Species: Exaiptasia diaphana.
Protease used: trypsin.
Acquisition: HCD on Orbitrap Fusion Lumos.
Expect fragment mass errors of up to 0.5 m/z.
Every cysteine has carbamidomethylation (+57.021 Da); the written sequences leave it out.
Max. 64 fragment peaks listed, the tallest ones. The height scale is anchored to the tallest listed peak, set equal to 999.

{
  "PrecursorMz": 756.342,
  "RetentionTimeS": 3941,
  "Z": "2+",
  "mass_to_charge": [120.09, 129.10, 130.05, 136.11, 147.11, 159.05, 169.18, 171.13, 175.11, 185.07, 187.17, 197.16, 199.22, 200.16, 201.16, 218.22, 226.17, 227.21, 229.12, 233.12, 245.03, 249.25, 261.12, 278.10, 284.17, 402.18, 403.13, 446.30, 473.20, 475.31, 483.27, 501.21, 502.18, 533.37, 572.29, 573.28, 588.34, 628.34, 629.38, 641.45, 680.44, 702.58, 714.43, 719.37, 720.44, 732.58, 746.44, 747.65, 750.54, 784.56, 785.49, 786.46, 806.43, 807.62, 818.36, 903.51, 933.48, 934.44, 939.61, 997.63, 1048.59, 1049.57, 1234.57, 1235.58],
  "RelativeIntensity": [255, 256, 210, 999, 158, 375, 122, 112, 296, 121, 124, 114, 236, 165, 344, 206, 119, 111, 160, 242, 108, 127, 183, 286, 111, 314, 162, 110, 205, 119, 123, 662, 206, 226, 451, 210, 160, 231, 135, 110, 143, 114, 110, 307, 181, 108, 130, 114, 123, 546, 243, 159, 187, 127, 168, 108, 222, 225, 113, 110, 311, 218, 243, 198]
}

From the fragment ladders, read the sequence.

The neutral mass is 1510.669 Da for the 2+ precursor at m/z 756.342.

From the C-terminus, the y series, with water plus one proton (19.018) as its origin:
y1 147.11: +128.09 = K/Q
y2 218.22: +71.11 = A
y4 446.30: +228.08 = possibly D + L/I, or E + V, or M + P, or N + N
y5 533.37: +87.07 = S
y6 719.37: +186.00 = W
y7 818.36: +98.99 = V
y8 933.48: +115.12 = D
y9 1048.59: +115.11 = D
y10 1234.57: +185.98 = W
Delta (MH+ - last y): 277.11 = possibly N + Y

So far the sequence reads [277.11]WDDVWS[228.08]A(K/Q), with masses in place of the unread parts.

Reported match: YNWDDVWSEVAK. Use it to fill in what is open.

277.11: YN, 277.106 by calculation
228.08: EV, 228.111 by calculation
Peptide mass: 1510.673 Da (calculated).

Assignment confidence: 0.99
Fragment ions: y1 (147.11) | y2 (218.22) | y4 (446.30) | y5 (533.37) | y6 (719.37) | y7 (818.36) | y8 (933.48) | y9 (1048.59) | y10 (1234.57) | b2 (278.10) | y1-H2O (129.10) | y2-NH3 (201.16) | b2-NH3 (261.12) | imm(W) (159.05) | y6 isotope (720.44) | y9 isotope (1049.57) | y10 isotope (1235.58)